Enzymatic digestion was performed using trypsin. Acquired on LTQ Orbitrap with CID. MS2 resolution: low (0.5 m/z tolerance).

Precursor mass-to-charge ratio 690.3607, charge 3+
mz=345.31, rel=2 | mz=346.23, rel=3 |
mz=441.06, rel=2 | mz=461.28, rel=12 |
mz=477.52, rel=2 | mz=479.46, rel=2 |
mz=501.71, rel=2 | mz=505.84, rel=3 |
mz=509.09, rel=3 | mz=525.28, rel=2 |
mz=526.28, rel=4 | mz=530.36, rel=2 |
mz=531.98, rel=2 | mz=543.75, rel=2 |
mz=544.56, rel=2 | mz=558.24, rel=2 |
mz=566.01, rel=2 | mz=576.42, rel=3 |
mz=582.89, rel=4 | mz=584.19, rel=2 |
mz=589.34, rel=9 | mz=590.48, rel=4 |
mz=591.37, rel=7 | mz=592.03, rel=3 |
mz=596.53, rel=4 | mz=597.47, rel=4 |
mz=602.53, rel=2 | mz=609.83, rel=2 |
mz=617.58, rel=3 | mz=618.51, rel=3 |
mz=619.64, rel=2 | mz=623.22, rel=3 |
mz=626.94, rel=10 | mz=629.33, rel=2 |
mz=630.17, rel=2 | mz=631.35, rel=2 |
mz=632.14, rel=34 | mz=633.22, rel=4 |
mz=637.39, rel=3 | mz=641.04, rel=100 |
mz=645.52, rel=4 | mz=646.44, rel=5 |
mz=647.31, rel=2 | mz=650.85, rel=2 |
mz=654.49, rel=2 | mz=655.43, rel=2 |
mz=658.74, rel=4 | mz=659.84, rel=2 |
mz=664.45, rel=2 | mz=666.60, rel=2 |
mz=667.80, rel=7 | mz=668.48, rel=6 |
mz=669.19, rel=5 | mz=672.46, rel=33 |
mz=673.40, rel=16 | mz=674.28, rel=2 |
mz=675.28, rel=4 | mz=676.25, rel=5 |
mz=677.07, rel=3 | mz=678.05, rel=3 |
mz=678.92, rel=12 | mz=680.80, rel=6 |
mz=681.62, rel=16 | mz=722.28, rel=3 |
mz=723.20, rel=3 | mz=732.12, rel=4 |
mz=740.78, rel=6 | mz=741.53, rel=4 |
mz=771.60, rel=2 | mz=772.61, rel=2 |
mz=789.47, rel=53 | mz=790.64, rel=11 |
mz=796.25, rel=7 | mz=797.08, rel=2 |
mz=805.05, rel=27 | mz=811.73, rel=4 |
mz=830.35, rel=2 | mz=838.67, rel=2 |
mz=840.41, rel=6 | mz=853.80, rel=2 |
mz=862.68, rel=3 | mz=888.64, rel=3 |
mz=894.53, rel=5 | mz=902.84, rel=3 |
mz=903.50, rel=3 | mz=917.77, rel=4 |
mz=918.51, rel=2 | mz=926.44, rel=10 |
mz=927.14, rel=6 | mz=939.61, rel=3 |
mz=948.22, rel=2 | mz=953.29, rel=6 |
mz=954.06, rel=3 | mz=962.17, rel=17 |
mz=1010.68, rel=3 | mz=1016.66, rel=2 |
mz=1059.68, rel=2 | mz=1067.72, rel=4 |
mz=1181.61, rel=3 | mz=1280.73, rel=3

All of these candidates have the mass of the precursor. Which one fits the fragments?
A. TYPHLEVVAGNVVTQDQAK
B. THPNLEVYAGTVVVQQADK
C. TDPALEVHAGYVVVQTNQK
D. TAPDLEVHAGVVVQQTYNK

Candidate A. b and y ions matched in the spectrum: 27 for A, 10 for B, 8 for C and 7 for D.

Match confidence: confident, 99%
Identified fragments:
- y3, 346.23
- y4, 461.28
- b9^2, 505.84
- y11^2, 566.01
- y5, 589.34
- y5 M+1, 590.48
- b11^2, 591.37
- b12-H2O^2, 632.14
- b12^2, 641.04
- y6-H2O, 672.46
- y6-H2O M+1, 673.40
- b13-H2O^2, 681.62
- y7, 789.47
- y7 M+1, 790.64
- b15^2, 805.05
- b7, 840.41
- y8, 888.64
- b17^2, 926.44
- b8, 939.61
- b18^2, 962.17
- b9, 1010.68
- y10, 1059.68
- b10, 1067.72
- b11, 1181.61
- b12, 1280.73